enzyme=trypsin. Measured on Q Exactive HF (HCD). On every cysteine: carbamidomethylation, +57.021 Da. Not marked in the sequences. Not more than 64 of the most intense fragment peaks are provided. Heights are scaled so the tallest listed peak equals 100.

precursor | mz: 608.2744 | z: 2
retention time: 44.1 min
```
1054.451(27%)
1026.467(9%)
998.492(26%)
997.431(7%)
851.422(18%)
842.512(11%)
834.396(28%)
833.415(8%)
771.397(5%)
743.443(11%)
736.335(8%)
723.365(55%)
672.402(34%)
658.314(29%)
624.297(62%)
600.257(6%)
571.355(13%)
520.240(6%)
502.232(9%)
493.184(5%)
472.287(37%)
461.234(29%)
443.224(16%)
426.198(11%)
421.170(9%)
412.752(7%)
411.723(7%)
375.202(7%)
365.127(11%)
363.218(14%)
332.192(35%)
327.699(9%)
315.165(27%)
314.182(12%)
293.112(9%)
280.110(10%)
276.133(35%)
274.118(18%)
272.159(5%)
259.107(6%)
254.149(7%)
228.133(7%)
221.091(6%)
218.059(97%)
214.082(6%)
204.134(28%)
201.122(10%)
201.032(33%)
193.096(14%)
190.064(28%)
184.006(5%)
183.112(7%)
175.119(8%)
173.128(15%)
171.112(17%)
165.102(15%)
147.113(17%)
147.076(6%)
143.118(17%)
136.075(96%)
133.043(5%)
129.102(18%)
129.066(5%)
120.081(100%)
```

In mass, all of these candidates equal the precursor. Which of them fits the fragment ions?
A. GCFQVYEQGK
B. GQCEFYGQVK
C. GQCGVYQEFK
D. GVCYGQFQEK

Result: A, GCFQVYEQGK. b and y ions matched in the spectrum: 11 for A, 1 for B, 1 for C and 1 for D.

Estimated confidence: firm
Interpreted peaks:
imm. F	120.081
y1-H2O	129.102
imm. C(cam)	133.043
imm. Y	136.075
y1	147.113
a2	190.064
y2	204.134
b2	218.059
int(QV)	228.133
int(FQ)	276.133
int(YE)	293.112
y3-H2O	314.182
y3-NH3	315.165
y3	332.192
b3	365.127
int(FQV)	375.202
int(YEQ)	421.170
y4-H2O	443.224
y4	461.234
b4	493.184
int(QVYE)	520.240
y5	624.297
y6	723.365
y7-H2O	833.415
y7-NH3	834.396
y7	851.422
y8	998.492